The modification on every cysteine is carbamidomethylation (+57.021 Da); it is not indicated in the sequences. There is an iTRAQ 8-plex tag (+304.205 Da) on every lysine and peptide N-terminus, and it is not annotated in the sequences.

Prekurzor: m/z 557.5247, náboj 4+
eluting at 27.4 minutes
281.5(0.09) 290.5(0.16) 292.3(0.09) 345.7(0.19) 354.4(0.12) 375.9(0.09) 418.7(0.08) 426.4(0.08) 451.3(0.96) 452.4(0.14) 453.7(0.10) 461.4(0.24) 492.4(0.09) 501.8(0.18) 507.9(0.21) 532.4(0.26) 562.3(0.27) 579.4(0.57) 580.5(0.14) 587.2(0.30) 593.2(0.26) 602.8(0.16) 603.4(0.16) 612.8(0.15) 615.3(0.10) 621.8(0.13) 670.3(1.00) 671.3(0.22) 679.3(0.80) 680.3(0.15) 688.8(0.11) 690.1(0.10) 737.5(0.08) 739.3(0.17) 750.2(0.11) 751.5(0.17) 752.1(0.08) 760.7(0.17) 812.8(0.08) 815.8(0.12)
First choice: GVAAM(ox)TM(ox)DEDYQQK - high, 99%
PTMs: oxidation on M5 and oxidation on M7 | Explained intensity: 63% | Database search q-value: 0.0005 | Observed mass: 2226.070 Da
Labelled peaks:
y3(2+) 354.4
b6(2+) 426.4
y1 451.3
y1 iso1 452.4
b2 461.4
b3 532.4
y2-NH3 562.3
y2 579.4
y2 iso1 580.5
b4 603.4
b9-H2O(2+) 612.8
y7(2+) 615.3
b9(2+) 621.8
b10-H2O(2+) 670.3
b10(2+) 679.3
y8(2+) 688.8
y9(2+) 739.3
y10(2+) 812.8

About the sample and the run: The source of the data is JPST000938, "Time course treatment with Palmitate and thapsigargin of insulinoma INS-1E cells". Sample species: Rattus rattus. Recorded for this sample: material: INS-1E insulinoma cells; strain: INS-1E. The peptides result from digestion with trypsin. The instrument in this experiment was LTQ Orbitrap Velos; ions were fragmented by CID. Expect fragment mass errors of up to 0.5 m/z.